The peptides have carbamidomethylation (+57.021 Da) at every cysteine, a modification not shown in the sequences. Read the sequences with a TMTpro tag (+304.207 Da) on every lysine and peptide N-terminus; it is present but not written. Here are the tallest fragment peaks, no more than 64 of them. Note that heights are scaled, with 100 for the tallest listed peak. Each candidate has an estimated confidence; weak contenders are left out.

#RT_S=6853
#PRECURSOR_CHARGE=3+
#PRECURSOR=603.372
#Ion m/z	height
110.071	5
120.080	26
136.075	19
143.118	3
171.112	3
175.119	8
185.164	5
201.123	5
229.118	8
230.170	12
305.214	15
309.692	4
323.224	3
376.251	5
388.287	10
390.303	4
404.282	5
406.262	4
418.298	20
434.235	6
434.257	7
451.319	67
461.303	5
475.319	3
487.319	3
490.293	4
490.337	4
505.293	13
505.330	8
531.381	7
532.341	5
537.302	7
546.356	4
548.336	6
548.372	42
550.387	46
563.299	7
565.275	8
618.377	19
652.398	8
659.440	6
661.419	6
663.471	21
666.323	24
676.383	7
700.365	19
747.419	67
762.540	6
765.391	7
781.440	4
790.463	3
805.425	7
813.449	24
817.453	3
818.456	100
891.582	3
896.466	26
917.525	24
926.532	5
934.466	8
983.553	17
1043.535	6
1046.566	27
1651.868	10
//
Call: EALEAVEVLVK
Match confidence: high
PTMs: only the fixed ones
Molecular formula: C70[13C]14H144N14[15N]4O24
Calculated mass: 1807.0952 Da
Matched intensity: 51%
Cleavages seen: 10 of 10
Source protein: Cytoskeleton-associated protein 5 (Ckap5, A2AGT5)
Precursor neutral mass: 1807.094 Da
Order not fixed by the main ion series: none
What each peak is:
b5 818.456
b4 747.419
y1 451.319
y2 550.387
b7 1046.566
b6 917.525
y3 663.471
b3 618.377
tag ion 305.214
b2 505.293
internal-VE 229.118
b1 434.257
y4 762.540
internal-VE-28 201.123
a1 406.262
y6-17^2+ 487.319
internal-AV 171.112
internal-AV-28 143.118
y5 891.582
a5 790.463
Looks chimeric with: LSFEDFVTMTASR [z=3] - y1 175.119, y4 434.235, b2 505.330, y5 565.275, b3 652.398, y6 666.323, y7 765.391, b4 781.440, b5 896.466, b6 1043.535

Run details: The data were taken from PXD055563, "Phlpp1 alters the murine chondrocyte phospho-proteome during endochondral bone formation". The sample derives from Mus musculus. Recorded for this sample: material: chondrocytes; extract: total protein (unenriched); fraction: 02. Digest: trypsin. Instrument of acquisition: Orbitrap Fusion Lumos.